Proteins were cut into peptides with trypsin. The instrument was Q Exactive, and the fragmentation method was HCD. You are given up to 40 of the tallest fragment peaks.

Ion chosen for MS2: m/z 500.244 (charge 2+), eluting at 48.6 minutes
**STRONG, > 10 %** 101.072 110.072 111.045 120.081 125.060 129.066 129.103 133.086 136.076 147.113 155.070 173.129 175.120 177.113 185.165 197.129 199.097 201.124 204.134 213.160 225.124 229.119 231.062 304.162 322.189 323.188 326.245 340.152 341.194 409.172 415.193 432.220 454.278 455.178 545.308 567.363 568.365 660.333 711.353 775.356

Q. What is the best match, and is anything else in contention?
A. [Gln->pyro-Glu]-QLDDIQER, confident, 99%

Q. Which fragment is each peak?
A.
immonium Q 101.072
y1 175.120
a2 197.129
b2 225.124
y2 304.162
b3 340.152
y3-NH3 415.193
y3 432.220
b4 455.178
y4 545.308
y5 660.333
y6 775.356

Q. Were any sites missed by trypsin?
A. There are none.

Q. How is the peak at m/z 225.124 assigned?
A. The signal at m/z 225.124 is annotated b2: the first 2 residues (QL), charge 1+.